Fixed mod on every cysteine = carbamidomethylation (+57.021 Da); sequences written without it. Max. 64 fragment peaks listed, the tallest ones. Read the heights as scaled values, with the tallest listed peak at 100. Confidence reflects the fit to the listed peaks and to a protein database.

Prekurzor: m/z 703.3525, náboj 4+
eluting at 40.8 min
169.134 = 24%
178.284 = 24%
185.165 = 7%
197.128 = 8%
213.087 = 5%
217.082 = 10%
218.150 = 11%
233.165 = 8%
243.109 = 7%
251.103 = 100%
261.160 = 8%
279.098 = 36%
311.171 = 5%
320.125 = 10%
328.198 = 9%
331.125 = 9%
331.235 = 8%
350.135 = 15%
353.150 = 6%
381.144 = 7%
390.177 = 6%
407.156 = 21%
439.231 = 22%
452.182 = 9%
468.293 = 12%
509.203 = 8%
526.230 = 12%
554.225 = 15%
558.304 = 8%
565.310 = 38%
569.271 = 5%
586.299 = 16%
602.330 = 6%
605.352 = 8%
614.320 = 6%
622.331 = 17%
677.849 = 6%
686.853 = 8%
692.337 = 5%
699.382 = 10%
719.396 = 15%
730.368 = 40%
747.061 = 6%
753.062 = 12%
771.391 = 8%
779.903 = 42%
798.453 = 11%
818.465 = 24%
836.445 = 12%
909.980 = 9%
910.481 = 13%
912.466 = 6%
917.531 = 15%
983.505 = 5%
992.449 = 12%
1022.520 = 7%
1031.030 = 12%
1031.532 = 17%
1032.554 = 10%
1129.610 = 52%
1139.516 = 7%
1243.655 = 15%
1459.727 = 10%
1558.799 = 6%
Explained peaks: 169.13 is internal-PV-CO | 197.13 is internal-PV | 213.09 is internal-PD | 217.08 is internal-SE | 218.15 is y2 | 233.17 is internal-FL-CO | 243.11 is internal-GGQ | 251.10 is a2 | 261.16 is internal-FL | 279.10 is b2 | 311.17 is internal-PVGG | 331.13 is internal-SEN | 331.24 is y3 | 350.14 is b3 | 390.18 is internal-GGQF | 407.16 is b4 | 439.23 is internal-PVGGQ | 468.29 is y4 | 526.23 is a5 | 554.23 is b5 | 565.31 is y10(2+) | 586.30 is internal-PVGGQF | 605.35 is y5 | 622.33 is y11(2+) | 677.85 is y12-H2O(2+) | 686.85 is y12(2+) | 719.40 is y6 | 730.37 is y13(2+) | 753.06 is y21(3+) | 771.39 is y14-NH3(2+) | 779.90 is y14(2+) | 818.47 is y7 | 836.45 is y15(2+) | 909.98 is y16(2+) | 910.48 is y16(2+) 13C | 917.53 is y8 | 992.45 is b10 | 1022.52 is y19-NH3(2+) | 1031.03 is y19(2+) | 1031.53 is y19(2+) 13C | 1032.55 is y9 | 1129.61 is y10 | 1139.52 is b11 | 1243.66 is y11 | 1459.73 is y13 | 1558.80 is y14
Candidates:
1) DYAGFPVGGQFLVSENPDVVNHHLAK (prob. 0.99)
Precursor error: -0.5 ppm
Explained intensity: 84%
Backbone bonds with an ion: 20 of 25
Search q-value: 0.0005
From protein: Malate:quinone oxidoreductase (mqo, Q8XE45)
Species: Escherichia coli
Measured neutral mass: 2809.381 Da

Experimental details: The sample comes from Escherichia coli. The sample: run type: fraction series; strain: K12; material: affinity pull-down eluate from cell lysate; genotype: SPA-tagged yacL; treatment: anti-FLAG pull-down, bait YacL; extract: sulfo-SDA crosslinked tryptic peptides, peptide size exclusion fraction; fraction: SEC fraction 06. The digest was prepared with trypsin. The mass spectrometer was Orbitrap Fusion Lumos.